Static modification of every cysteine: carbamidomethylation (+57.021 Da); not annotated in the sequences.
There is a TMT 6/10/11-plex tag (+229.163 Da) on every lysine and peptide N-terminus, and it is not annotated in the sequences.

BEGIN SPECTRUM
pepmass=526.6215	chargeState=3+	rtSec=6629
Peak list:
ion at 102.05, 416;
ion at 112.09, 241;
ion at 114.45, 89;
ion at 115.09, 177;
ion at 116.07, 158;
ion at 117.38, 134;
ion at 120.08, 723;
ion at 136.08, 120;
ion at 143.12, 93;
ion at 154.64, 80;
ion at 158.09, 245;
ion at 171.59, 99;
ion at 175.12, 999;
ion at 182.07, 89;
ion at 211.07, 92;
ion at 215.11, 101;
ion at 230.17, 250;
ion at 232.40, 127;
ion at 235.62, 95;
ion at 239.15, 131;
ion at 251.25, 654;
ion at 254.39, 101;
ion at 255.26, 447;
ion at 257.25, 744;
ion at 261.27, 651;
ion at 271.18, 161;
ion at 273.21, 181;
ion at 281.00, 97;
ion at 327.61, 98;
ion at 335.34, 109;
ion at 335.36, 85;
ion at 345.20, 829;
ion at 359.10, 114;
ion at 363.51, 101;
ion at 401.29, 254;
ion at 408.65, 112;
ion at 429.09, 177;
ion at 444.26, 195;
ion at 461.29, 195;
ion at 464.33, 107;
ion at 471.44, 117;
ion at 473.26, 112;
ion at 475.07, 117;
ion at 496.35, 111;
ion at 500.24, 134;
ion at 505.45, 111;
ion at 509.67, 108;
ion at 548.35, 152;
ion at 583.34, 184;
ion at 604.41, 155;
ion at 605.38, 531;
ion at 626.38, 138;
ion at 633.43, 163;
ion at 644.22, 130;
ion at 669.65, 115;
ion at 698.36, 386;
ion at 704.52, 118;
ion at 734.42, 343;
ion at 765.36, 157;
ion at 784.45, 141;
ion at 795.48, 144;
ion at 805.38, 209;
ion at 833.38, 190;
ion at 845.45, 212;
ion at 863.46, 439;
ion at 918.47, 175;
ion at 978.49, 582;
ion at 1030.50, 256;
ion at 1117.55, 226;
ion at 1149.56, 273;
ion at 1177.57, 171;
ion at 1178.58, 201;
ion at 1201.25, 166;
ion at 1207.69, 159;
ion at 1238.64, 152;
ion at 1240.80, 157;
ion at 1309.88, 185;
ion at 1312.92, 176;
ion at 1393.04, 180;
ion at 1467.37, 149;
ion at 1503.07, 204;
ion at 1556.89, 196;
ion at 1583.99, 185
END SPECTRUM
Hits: {"DVRDEEGFLIR": 0.99}
PTMs: only the fixed ones
Formula: C66[13C]4H113N18[15N]O22
Monoisotopic mass: 1576.8412 Da
Precursor mass error: +0.9 ppm
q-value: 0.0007
From protein: Myosin VI (MGAL_10B023042, A0A8B6H0Z6)
Location: 572-582
Taxon: Mytilus galloprovincialis
Fragment assignments:
* 175.12 = y1
* 345.20 = b1
* 120.08 = immonium F
* 978.49 = y8
* 605.38 = y5
* 863.46 = y7
* 102.05 = immonium E
* 698.36 = b4-NH3
* 734.42 = y6
* 1030.50 = b7
* 401.29 = y3
* 230.17 = cleaved tag
* 158.09 = y1-NH3
* 112.09 = immonium R-NH3
* 1117.55 = y9-NH3
* 845.45 = y7-H2O
* 1178.58 = b8+i
* 444.26 = b2
* 583.34 = b3-NH3
* 1177.57 = b8
* 271.18 = y2-NH3
* 548.35 = y4
* 500.24 = int VRDE

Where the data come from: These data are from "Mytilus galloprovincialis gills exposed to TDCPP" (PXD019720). The sample comes from Mytilus galloprovincialis. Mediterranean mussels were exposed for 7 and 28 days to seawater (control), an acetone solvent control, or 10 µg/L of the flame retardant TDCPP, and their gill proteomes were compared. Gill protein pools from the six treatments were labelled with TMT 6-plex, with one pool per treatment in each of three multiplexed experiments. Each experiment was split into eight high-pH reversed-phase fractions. Experimental condition: run type: fraction series; material: gills; mixed conditions: control, solvent control (acetone) and TDCPP 10 µg/L at 7 and 28 days; extract: high pH reversed-phase peptide fraction; fraction: fraction 1. The digestion used trypsin. Run on LTQ Orbitrap Elite.